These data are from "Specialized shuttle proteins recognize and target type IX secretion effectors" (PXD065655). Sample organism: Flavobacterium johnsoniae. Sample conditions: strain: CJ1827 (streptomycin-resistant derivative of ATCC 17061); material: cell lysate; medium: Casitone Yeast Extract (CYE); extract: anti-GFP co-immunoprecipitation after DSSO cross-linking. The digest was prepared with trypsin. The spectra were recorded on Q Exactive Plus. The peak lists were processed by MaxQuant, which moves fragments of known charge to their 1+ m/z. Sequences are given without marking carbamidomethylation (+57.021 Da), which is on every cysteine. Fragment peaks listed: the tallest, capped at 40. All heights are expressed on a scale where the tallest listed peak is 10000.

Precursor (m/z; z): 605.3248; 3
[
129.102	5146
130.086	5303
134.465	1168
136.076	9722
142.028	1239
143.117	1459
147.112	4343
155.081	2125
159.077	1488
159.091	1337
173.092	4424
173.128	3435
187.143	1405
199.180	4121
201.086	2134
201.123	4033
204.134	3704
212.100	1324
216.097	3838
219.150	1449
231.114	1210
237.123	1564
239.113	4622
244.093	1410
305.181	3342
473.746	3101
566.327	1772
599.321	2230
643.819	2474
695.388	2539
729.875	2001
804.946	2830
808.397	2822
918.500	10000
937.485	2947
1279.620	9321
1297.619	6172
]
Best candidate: HTLLTFHNAFDVITGK - fairly high
Modified residues: none
Monoisotopic mass: 1812.9523 Da
Precursor error: +0.2 ppm
Share of listed intensity explained: 46%
Cleavages seen: 6 of 15
Protein: Pectate lyase (BKM63_19820, A0A1J7BNB4)
Protein positions: 117-132
Species: Flavobacterium johnsoniae
Precursor neutral mass: 1812.953 Da
Residues whose order the peaks leave open: H1-T2, L3-T5, F6-D11, V12-I13
Identified fragments: 1279.620 -> b11-H2O, 1297.619 -> b11, 130.086 -> y1-NH3, 129.102 -> y1-H2O, 239.113 -> b2, 147.112 -> y1, 201.123 -> y4-NH3(2+), 204.134 -> y2, 305.181 -> y3, 473.746 -> b8-H2O(2+), 695.388 -> b6-H2O, 599.321 -> precursor-H2O(3+), 566.327 -> b5, 159.077 -> int. TG